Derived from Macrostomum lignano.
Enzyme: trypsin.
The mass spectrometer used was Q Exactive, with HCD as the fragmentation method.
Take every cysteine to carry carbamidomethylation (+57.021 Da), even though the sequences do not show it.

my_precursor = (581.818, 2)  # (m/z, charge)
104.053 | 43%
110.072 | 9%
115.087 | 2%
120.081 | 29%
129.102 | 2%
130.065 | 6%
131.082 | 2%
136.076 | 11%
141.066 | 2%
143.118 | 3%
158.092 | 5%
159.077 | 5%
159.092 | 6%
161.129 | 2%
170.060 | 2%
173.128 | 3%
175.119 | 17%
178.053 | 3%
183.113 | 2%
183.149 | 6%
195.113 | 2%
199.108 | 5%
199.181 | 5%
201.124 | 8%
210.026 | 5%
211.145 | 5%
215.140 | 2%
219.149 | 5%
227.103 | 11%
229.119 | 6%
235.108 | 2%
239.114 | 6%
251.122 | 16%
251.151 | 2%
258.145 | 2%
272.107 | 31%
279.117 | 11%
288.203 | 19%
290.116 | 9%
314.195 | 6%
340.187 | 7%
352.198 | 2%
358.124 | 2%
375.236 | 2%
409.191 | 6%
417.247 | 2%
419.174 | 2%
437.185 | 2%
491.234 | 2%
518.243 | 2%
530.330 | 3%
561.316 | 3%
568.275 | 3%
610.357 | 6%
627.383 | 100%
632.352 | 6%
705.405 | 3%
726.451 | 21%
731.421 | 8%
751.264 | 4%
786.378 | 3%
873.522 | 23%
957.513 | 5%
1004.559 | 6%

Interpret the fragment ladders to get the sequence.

Taking the precursor at m/z 581.818 with its charge of 2+, we get a neutral mass of 1161.621 Da.

y series (read from the C-terminus; start 19.018, water plus a proton):
y1 175.119: +156.101 = R
y2 288.203: +113.084 = L/I
y3 417.247: +129.044 = E
y4 530.330: +113.083 = L/I
y5 627.383: +97.053 = P
y6 726.451: +99.068 = V
y7 873.522: +147.071 = F
y8 1004.559: +131.037 = M
Subtracting the last y ion from MH+: 158.07 = possibly A + S, or G + T (order not shown)

b series (read from the N-terminus; start 1.007, a proton):
b2 159.077: +158.070 = possibly A + S, or G + T (order not shown)
b3 290.116: +131.039 = M
b4 437.185: +147.069 = F

The steps fix [158.070 Da]MFVPLELR, where a mass stands for residues that they leave open. L is written for L/I.

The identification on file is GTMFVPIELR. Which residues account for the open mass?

158.070 = GT (calculated 158.069)
Calculated mass 1161.622 Da; observed 1161.621 Da.

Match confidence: confident, 99%
Ions assigned:
m/z 627.383: y5
m/z 104.053: M immonium
m/z 272.107: b3-H2O
m/z 120.081: F immonium
m/z 873.522: y7
m/z 726.451: y6
m/z 288.203: y2
m/z 175.119: y1
m/z 251.122: internal MF-CO
m/z 279.117: internal MF
m/z 290.116: b3
m/z 340.187: internal PIE
m/z 409.191: a4
m/z 314.195: y5(2+)
m/z 1004.559: y8
m/z 183.149: internal PI-CO
m/z 610.357: y5-NH3
m/z 159.077: b2
m/z 158.092: y1-NH3
m/z 211.145: internal PI
m/z 530.330: y4
m/z 141.066: b2-H2O
m/z 518.243: b5-H2O
m/z 131.082: a2
m/z 417.247: y3
m/z 437.185: b4
m/z 419.174: b4-H2O